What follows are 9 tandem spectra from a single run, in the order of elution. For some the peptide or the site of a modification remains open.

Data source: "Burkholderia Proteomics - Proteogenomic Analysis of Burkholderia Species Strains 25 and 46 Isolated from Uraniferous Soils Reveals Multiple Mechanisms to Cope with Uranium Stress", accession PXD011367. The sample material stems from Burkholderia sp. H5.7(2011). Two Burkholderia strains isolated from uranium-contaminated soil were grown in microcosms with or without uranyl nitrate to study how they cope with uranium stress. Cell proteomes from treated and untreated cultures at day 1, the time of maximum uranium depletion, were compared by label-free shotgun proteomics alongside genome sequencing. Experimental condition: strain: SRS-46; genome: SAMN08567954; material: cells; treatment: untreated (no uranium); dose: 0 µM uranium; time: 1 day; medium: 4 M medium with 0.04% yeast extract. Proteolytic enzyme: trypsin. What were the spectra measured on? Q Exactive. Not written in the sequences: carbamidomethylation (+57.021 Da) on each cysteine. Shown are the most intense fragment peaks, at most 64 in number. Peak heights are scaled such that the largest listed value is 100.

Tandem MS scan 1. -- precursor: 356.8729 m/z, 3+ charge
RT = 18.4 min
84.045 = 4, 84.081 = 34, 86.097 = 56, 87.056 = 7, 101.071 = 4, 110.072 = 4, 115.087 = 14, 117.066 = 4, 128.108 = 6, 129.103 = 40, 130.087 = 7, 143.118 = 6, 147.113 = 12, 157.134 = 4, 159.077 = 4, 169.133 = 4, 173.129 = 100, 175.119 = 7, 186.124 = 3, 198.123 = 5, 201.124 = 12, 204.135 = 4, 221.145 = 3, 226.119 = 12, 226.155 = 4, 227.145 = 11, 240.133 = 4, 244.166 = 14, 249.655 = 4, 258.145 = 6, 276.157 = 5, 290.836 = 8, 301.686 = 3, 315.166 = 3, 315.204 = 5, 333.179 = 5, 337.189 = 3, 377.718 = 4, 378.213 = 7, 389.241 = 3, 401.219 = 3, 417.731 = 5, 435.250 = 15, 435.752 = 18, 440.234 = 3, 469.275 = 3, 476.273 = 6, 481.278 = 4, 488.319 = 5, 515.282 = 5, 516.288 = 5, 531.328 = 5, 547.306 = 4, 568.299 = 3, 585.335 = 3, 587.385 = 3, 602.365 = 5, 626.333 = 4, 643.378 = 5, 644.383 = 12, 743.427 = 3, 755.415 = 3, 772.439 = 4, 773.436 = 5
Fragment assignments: y1 +K (147.11), y2 +P (244.17), y3 +A (315.20), y5 +AE (515.28), y5^2+ (258.15), y6 +K (643.38), b2 +SI (201.12), y1-H2O (129.10), y1-NH3 (130.09), y2-H2O (226.16), a2 (173.13), imm. E-H2O (84.05), imm. K-NH3 (84.08), imm. L/I (86.10), imm. Q (101.07)
Best candidate: SIPQKAEAPK
Match confidence: 99%

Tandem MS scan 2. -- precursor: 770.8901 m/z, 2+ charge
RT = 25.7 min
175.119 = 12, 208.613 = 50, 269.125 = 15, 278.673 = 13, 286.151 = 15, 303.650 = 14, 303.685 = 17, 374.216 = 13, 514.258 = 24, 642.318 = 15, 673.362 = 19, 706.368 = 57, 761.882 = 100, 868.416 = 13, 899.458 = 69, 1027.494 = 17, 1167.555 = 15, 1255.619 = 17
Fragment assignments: y1 +R (175.12), y4 +AAG (374.22), y7 +AVE (673.36), y9 +PE (899.46), y12 +VEQ (1255.62), y13^2+ +R (706.37), b2 +ER (286.15), b4 +VE (514.26), b5 +Q (642.32), b7 +PE (868.42), b10 +AVE (1167.56), b2-NH3 (269.13), p-H2O^2+ (761.88)
Best candidate: ERVEQPEAVEAAGR
Match confidence: 99%

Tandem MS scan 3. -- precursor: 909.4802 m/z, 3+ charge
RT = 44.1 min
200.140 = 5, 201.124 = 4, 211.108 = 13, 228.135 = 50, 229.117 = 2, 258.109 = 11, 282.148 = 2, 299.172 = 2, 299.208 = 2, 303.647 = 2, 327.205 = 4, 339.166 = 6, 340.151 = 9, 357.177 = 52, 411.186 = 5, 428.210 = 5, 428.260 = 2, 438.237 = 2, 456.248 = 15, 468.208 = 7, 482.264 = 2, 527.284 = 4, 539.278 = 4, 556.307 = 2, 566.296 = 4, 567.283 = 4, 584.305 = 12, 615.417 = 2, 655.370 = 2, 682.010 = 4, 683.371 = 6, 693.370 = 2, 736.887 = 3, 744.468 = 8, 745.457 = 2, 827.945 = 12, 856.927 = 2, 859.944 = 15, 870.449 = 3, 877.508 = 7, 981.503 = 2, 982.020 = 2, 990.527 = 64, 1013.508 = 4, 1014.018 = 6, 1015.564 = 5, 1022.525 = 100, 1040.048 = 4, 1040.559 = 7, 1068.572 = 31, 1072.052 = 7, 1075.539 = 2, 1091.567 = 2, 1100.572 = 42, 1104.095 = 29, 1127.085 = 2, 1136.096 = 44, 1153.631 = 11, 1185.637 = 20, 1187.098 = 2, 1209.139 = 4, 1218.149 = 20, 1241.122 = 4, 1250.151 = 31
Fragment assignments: y5 (615.42), y6 +E (744.47), y12^2+ (693.37), y13^2+ +S (736.89), y15^2+ +M[Oxidation]V (859.94), y18^2+ +PID (1022.53), y19^2+ +V (1072.05), y20^2+ +G (1100.57), y21^2+ +A (1136.10), y22^2+ +V (1185.64), y23^2+ +E (1250.15), b2 +VQ (228.14), b3 +E (357.18), b4 +V (456.25), b5 +A (527.28), b6 +G (584.31), b7 +V (683.37), y5-H2O^2+ (299.21), y15-CH4SO^2+ (827.95), y18-H2O^2+ (1013.51), y18-NH3^2+ (1014.02), y20-CH4SO^2+ (1068.57), y20-H2O^2+ (1091.57), y21-CH4SO^2+ (1104.10), y21-H2O^2+ (1127.09), y22-CH4SO^2+ (1153.63), y23-CH4SO^2+ (1218.15), y23-H2O^2+ (1241.12), b2-NH3 (211.11), b3-H2O (339.17), b3-NH3 (340.15), b4-H2O (438.24), b6-H2O (566.30), b6-NH3 (567.28), b10-H2O (990.53), a2 (200.14), a6 (556.31), int. EV-CO (201.12), int. EV (229.12), int. QE (258.11), int. VAGV (327.21)
Best candidate: VQEVAGVPIDM[Oxidation]VSTGPDRDETILLR
Match confidence: 90%

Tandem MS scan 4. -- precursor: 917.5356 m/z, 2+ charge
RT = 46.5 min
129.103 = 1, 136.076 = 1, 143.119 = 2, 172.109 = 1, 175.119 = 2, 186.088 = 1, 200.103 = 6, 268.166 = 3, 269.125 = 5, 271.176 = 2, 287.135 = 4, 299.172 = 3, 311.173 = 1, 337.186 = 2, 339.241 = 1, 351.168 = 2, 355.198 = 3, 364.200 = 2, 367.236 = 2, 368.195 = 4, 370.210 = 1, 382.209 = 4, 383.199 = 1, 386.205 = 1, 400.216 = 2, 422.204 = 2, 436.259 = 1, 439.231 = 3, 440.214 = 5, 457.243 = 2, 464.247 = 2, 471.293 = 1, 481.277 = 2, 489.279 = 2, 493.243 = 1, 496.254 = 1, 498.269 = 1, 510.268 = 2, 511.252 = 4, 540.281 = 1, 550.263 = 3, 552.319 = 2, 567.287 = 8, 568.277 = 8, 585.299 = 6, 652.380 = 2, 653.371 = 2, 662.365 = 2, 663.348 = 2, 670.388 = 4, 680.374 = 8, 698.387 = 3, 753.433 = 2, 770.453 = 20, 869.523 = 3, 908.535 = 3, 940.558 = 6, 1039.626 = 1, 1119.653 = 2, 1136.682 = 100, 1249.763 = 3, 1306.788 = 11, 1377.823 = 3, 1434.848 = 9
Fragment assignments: y1 +R (175.12), y4 +TVN (489.28), y7 +PAL (770.45), y8 +V (869.52), b2 +QA (200.10), b4 +AV (370.21), b6 +AG (498.27), y7-NH3 (753.43), a2 (172.11), p-H2O^2+ (908.54)
Best candidate: QAAVAGGIPVTVPALTVNR
Match confidence: 90%

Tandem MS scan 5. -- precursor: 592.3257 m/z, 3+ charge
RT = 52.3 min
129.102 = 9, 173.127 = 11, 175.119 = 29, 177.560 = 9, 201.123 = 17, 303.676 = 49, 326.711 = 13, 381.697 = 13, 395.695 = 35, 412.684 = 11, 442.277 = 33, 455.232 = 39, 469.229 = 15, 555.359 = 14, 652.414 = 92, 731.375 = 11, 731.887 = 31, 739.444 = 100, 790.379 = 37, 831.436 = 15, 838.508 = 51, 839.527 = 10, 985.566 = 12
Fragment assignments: none
Best candidate: no peptide assigned

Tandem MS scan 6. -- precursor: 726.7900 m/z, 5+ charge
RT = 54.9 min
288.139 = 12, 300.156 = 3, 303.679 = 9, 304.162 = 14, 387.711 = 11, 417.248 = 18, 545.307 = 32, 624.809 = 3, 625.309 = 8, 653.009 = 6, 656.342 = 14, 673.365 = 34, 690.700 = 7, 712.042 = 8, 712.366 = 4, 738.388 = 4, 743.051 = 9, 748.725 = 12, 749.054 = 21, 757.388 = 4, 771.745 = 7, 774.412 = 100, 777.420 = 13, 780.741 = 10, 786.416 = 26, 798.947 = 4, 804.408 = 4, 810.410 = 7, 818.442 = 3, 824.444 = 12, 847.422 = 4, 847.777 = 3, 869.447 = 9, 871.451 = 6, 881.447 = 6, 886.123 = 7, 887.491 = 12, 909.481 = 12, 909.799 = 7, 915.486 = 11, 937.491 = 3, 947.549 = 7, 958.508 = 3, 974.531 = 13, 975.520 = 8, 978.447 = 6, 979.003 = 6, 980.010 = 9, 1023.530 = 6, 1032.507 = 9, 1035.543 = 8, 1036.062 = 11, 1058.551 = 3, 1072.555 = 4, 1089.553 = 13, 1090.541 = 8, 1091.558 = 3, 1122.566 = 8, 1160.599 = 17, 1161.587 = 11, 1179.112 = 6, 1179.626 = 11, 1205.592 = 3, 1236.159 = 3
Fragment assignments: y2 +ER (304.16), y3 +L (417.25), y4 +Q (545.31), y5 +Q (673.37), y6 +T (774.41), y6^2+ (387.71), y7 +I (887.49), y8 +S (974.53), y9 +D (1089.55), y10 +A (1160.60), b3 +MGV (288.14), b11 (1205.59), b19^2+ (1058.55), b20^2+ +Q (1122.57), b20^3+ (748.73), b21^2+ +L (1179.11), b21^3+ (786.42), b23^3+ +IA (847.78), b24^3+ +D (886.12), y5-NH3 (656.34), y6-NH3 (757.39), int. IAD (300.16), b20^3+ M+1 (749.05)
Best candidate: MGVPVHVNIEEIRKPETDAQLIADSITQQLER
Match confidence: 90%

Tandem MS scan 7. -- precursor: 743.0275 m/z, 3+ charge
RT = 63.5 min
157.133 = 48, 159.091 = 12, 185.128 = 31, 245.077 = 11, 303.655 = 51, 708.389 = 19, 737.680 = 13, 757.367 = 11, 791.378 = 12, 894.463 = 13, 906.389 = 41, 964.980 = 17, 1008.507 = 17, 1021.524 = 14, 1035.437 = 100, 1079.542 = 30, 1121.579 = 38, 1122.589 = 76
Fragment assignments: y6 (708.39), y7 +W (894.46), y8 +N (1008.51), y9 +A (1079.54), b7 (791.38), b8 +D (906.39), b9 +E (1035.44), int. IA-CO (157.13), int. IA (185.13), int. DE (245.08), imm. W (159.09)
Best candidate: TAREEGFDEIANWFETLAK
Match confidence: 90%

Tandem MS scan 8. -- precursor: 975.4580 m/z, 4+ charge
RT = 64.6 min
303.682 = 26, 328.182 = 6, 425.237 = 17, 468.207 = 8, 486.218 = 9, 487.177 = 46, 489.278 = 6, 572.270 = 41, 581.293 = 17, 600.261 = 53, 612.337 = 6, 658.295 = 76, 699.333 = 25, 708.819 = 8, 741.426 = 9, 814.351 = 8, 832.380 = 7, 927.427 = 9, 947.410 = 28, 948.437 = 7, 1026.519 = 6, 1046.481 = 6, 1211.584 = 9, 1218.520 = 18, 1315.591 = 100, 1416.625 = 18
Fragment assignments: y4 (489.28), y7 +NND (832.38), y8 +D (947.41), y9 +V (1046.48), y11 +GD (1218.52), y12 +P (1315.59), y12^2+ (658.30), y13 +T (1416.63), y13^2+ (708.82), b4 (487.18), b5 +I (600.26), b6 +V (699.33), b7 +D (814.35), b8 +L (927.43), b9 +V (1026.52), b11 +QG (1211.58), a5 (572.27), int. IVD (328.18), int. DPIV (425.24)
Best candidate: [Gln->pyro-Glu]-QYDPIVDLVQGVTADNYFGSVFATPGDVDNNDNSLR
Match confidence: 90%

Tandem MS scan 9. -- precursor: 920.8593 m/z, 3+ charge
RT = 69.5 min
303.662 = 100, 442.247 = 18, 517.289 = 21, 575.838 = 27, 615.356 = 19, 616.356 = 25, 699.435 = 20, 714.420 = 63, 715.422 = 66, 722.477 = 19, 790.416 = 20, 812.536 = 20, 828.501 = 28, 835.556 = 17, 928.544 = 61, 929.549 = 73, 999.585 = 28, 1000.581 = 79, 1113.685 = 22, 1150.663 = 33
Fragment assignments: none
Best candidate: not identified